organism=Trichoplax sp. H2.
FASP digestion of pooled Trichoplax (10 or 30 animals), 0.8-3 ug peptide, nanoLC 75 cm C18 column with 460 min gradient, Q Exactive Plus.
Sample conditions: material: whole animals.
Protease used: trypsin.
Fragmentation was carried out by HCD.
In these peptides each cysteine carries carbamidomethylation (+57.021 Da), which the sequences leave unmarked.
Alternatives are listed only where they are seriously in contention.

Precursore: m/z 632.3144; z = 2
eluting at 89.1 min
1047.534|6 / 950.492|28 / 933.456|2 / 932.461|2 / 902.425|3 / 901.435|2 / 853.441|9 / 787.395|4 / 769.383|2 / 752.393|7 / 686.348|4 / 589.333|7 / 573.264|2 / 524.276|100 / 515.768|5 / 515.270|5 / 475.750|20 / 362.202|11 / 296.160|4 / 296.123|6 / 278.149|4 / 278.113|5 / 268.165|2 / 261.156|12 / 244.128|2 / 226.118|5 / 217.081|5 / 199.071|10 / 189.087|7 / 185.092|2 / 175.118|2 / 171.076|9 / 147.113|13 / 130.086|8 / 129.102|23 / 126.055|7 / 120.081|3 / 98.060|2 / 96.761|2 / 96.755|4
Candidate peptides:
  ESPPTYNITNK, 0.99
Calculated mass: 1262.6143 Da
Share of listed intensity explained: 85%
Bonds covered: 8 of 10
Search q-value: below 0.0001
Source protein: V-type proton ATPase subunit a (TRIADDRAFT_63669, B3RPL7)
Location: 365-375
Observed mass: 1262.614 Da
Order not fixed by the main ion series: E1-S2, N7-I8
Ion assignments: 129.102 [y1-H2O+] | 130.086 [y1-NH3+] | 147.113 [y1+] | 185.092 [internal SP] | 189.087 [a2+] | 199.071 [b2-H2O+] | 217.081 [b2+] | 244.128 [y2-NH3+] | 261.156 [y2+] | 278.113 [internal YN] | 278.149 [internal PPT-H2O] | 296.123 [b3-H2O+] | 296.160 [internal PPT] | 362.202 [y3+] | 475.750 [y8++] | 515.270 [y9-H2O++] | 515.768 [y9-NH3++] | 524.276 [y9++] | 573.264 [internal PPTYN] | 589.333 [y5+] | 686.348 [internal PPTYNI] | 752.393 [y6+] | 853.441 [y7+] | 902.425 [b8+] | 950.492 [y8+]